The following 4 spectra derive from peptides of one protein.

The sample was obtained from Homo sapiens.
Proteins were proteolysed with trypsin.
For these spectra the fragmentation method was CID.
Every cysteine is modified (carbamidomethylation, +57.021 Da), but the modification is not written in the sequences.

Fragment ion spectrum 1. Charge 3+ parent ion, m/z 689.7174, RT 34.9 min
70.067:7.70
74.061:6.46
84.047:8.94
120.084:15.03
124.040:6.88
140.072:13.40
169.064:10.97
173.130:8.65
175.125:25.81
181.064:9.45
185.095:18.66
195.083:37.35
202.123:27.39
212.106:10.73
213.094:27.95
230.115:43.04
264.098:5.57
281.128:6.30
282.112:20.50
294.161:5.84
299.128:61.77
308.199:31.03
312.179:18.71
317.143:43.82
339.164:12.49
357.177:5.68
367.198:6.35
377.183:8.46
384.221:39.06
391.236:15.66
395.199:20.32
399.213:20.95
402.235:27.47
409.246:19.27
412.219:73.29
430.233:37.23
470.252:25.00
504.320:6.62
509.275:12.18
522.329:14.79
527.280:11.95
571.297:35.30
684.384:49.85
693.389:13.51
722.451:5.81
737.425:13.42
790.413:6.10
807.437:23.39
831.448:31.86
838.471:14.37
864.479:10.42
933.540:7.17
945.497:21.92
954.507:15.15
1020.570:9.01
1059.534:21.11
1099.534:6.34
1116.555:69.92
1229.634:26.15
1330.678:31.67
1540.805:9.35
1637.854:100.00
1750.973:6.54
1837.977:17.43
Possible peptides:
#1 TQSLPPITLGNNFLTASHR [90%]
Ions assigned: 1637.854: y15+ | 412.219: b4-H2O+ | 1116.555: y10+ | 684.384: y6+ | 317.143: b3+ | 230.115: b2+ | 430.233: b4+ | 571.297: y5+ | 831.448: y7+ | 1330.678: y12+ | 308.199: int(LPP) | 402.235: a4+ | 1229.634: y11+ | 470.252: y4+ | 945.497: y8+ | 1059.534: y9+ | 399.213: y3+ | 409.246: int(PPIT) | 312.179: y2+ | 1837.977: y17+ | 522.329: int(PPITL) | 838.471: b8+ | 737.425: b7+ | 509.275: b5-H2O+ | 527.280: b5+ | 212.106: b2-H2O+ | 1540.805: y14+ | 70.067: Imm-P | 933.540: b9-H2O+ | 1750.973: y16+ | 74.061: a1+ | 1099.534: y10-NH3+

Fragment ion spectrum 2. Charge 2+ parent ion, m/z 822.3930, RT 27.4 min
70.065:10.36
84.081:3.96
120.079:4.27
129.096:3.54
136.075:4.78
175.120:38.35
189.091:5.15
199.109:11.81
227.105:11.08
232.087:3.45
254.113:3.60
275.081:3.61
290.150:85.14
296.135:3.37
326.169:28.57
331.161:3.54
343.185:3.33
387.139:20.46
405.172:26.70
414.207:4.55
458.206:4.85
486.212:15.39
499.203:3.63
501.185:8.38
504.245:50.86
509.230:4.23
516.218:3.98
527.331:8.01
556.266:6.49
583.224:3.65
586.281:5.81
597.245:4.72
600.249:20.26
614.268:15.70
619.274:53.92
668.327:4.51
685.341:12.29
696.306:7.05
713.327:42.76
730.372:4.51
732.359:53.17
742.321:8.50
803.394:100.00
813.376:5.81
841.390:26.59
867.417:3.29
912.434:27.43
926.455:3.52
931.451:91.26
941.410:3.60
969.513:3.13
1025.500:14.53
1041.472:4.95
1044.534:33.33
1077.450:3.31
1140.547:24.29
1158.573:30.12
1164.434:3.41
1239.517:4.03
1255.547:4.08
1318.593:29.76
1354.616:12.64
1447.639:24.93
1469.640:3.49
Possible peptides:
#1 VPECNLQALDVDDR [95%]
Ions assigned: 803.394: y7+ | 931.451: y8+ | 290.150: y2+ | 619.274: y5+ | 732.359: y6+ | 504.245: y4+ | 713.327: b6+ | 175.120: y1+ | 1044.534: y9+ | 1158.573: y10+ | 1318.593: y11+ | 326.169: b3+ | 912.434: b8+ | 405.172: y3+ | 841.390: b7+ | 1447.639: y12+ | 1140.547: b10+ | 600.249: b5+ | 1025.500: b9+ | 1354.616: b12+ | 685.341: a6+ | 199.109: int(PE-CO) | 227.105: int(PE) | 70.065: Imm-P | 742.321: int(PECNLQ) | 696.306: b6-NH3+ | 813.376: precursor-H2O++ | 583.224: b5-NH3+ | 275.081: int(CN) | 1469.640: b13+

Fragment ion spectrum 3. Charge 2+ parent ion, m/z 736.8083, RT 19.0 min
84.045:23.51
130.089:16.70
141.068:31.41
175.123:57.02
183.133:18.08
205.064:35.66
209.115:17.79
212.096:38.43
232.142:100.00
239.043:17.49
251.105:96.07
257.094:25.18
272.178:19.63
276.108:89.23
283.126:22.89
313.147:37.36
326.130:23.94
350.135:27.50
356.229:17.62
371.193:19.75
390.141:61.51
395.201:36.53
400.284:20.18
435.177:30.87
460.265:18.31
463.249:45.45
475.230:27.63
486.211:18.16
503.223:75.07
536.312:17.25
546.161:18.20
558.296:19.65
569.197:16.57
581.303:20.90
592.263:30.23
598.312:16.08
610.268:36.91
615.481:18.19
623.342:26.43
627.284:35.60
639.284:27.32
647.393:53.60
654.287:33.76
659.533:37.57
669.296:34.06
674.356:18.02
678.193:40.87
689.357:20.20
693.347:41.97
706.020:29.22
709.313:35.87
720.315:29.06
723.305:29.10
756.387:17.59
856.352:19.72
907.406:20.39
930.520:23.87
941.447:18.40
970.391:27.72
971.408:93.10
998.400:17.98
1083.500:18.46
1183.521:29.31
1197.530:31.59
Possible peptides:
#1 M(+15.99)GANINM(+15.99)QDAYGR [99%]
Ions assigned: 232.142: y2+ | 503.223: b5+ | 390.141: b4+ | 395.201: y3+ | 709.313: y6+ | 205.064: b2+ | 654.287: y12-H2O++ | 1197.530: y10+ | 970.391: y8+ | 475.230: a5+ | 350.135: int(DAY) | 84.045: Imm-Q-NH3 | 856.352: y7+ | 1083.500: y9+ | 486.211: b5-NH3+

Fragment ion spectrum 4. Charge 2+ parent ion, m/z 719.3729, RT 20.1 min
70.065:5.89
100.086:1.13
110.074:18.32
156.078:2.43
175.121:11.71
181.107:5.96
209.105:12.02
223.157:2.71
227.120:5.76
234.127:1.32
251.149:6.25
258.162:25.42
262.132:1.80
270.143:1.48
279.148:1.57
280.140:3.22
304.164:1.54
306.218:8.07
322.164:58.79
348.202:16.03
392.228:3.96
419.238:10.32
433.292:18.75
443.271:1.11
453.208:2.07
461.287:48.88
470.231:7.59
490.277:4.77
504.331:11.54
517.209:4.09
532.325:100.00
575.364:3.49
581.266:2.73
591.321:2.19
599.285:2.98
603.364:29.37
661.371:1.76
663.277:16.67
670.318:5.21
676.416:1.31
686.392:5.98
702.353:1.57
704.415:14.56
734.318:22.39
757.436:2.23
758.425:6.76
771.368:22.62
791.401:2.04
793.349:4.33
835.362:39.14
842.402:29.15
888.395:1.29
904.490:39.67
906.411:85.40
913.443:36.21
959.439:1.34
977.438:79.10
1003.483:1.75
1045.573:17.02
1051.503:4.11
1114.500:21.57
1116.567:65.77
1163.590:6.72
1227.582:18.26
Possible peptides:
#1 LPLHAATAEPDM(+15.99)R [99%]
Ions assigned: 532.325: b5+ | 906.411: y8+ | 977.438: y9+ | 1116.567: b11+ | 461.287: b4+ | 904.490: b9+ | 835.362: y7+ | 913.443: y9-CH4SO+ | 603.364: b6+ | 842.402: y8-CH4SO+ | 771.368: y7-CH4SO+ | 734.318: y6+ | 1114.500: y10+ | 433.292: a4+ | 110.074: Imm-H | 1227.582: y11+ | 663.277: y5+ | 348.202: int(PLH) | 704.415: b7+ | 209.105: int(HA) | 175.121: y1+ | 504.331: a5+ | 306.218: b3-H2O+ | 1163.590: y11-CH4SO+ | 251.149: int(LH) | 686.392: b7-H2O+ | 181.107: int(HA-CO) | 70.065: Imm-P | 670.318: y6-CH4SO+ | 490.277: int(PLHAA) | 517.209: y4-NH3+ | 575.364: a6+ | 280.140: int(HAA) | 223.157: int(LH-CO) | 757.436: b8-H2O+ | 959.439: y9-H2O+ | 676.416: a7+ | 888.395: y8-H2O+ | 443.271: b4-H2O+

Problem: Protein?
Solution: Ankyrin repeat domain-containing protein 55 (ANKRD55, Q3KP44).

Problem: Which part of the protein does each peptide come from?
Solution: MGANINMQDAYGR (83-95), LPLHAATAEPDMR (129-141), VPECNLQALDVDDR (253-266), TQSLPPITLGNNFLTASHR (434-452).

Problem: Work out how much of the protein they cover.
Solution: They cover 10% of the protein, 59 of its 614 residues.